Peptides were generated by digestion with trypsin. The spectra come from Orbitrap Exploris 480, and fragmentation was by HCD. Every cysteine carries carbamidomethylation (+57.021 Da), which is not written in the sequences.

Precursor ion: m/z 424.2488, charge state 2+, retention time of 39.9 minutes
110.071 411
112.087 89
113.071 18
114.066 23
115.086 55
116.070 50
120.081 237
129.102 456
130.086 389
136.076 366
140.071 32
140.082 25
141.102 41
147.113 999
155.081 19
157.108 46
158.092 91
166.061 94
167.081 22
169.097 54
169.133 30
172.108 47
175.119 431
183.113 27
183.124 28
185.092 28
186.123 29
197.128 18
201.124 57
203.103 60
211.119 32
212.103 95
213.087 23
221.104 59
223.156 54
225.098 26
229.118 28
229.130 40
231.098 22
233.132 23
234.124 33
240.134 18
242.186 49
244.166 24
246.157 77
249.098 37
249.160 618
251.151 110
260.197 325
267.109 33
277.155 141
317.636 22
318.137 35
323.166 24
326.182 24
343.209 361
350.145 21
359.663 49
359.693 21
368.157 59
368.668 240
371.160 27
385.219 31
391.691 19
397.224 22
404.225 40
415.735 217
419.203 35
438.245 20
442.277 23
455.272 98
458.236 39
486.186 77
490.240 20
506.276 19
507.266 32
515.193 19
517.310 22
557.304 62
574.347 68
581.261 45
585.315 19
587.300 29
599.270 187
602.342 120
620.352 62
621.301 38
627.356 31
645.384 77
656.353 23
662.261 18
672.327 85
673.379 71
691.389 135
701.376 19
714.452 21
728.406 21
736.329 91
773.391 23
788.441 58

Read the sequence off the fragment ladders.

The 2+ precursor ion, m/z 424.2488, has neutral mass 846.483 Da.

The y ladder begins at 19.018 (water plus a proton) and is read from the C-terminus:
y1 175.119: +156.101 = R
y2 246.157: +71.038 = A
y4 507.266: +261.109 = possibly F + N
y5 620.352: +113.086 = L/I
y6 691.389: +71.037 = A
Last y ion to MH+: 156.10 = R

The b series is read from the N-terminus and starts from a proton (1.007):
b(n) 455.272: +454.265 = an open gap
b(n) 602.342: +147.070 = F
b(n) 673.379: +71.037 = A
Going from the last b ion to the whole peptide (MH+ minus water): 156.10 = R

Given the precursor mass, the b ion at 455.272 and the y ion at 507.266 break bonds that are 114.04 apart: N

Peptide match RALNFAR; calc. mass 846.482 Da. The masses do not tell L from I, so that choice is not read from the ladders.

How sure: confident, 99%
Interpreted peaks:
- 175.119: y1
- 246.157: y2
- 507.266: y4
- 620.352: y5
- 691.389: y6
- 455.272: b4
- 602.342: b5
- 673.379: b6
- 157.108: y1-H2O
- 158.092: y1-NH3
- 229.130: y2-NH3
- 490.240: y4-NH3
- 211.119: b2-NH3
- 438.245: b4-NH3
- 585.315: b5-NH3
- 656.353: b6-NH3
- 574.347: a5
- 645.384: a6
- 415.735: precursor-NH3^2
- 112.087: immonium R-NH3
- 120.081: immonium F
Probable second peptide in the scan: TEHM[+15.9949]FM[+15.9949]DPAR (3+, m/z 422.85): b2 231.098, y3 343.209, b3 368.157, y4 458.236, b4 515.193, b5 662.261